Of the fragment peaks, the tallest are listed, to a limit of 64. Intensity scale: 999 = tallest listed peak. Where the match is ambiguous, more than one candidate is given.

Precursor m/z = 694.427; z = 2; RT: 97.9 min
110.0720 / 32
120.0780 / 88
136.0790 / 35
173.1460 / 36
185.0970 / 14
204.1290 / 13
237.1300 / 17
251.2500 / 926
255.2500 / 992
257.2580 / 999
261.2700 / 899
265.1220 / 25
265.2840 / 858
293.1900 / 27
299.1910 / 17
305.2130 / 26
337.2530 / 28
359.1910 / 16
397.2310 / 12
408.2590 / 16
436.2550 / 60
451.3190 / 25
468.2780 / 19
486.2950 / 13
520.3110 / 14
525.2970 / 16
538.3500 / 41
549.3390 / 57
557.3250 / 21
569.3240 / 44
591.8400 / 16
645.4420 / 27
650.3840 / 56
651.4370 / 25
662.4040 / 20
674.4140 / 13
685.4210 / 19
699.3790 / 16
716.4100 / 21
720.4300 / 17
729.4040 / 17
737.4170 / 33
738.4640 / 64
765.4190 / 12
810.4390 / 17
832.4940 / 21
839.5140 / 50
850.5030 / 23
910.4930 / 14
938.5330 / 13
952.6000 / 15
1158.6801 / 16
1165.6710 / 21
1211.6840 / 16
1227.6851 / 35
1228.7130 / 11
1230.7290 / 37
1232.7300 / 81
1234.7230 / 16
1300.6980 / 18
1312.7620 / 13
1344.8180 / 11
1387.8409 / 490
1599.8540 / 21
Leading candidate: (tmtpro)-MITSLSK(tmtpro)
Probability correct: 90%
Mods: a TMTpro tag on the N-terminus and a TMTpro tag on K7 | Molecular formula: C49[13C]14H112N10[15N]4O17S | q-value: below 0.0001 | From protein: DNA replication licensing factor MCM2 (Mcm2, G3H7V9) | Observed mass: 1386.839 Da | Residues whose order the peaks leave open: none
Annotated peaks:
305.2130 cleaved tag
408.2590 a1
436.2550 b1
451.3190 y1
538.3500 y2
549.3390 b2
650.3840 b3
651.4370 y3
685.4210 prec-H2O^2
737.4170 b4
738.4640 y4
832.4940 b5-H2O
839.5140 y5
850.5030 b5
952.6000 y6
1387.8409 prec

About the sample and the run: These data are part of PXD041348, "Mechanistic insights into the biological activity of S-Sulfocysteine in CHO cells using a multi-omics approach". Sample: Cricetulus griseus. Recorded for this sample: run type: fraction series; strain: CHO-K1 GS; material: cells; extract: tryptic peptides, high pH reversed-phase fraction; fraction: fraction 4. The proteins had been digested by trypsin. The mass spectrometer was timsTOF Pro.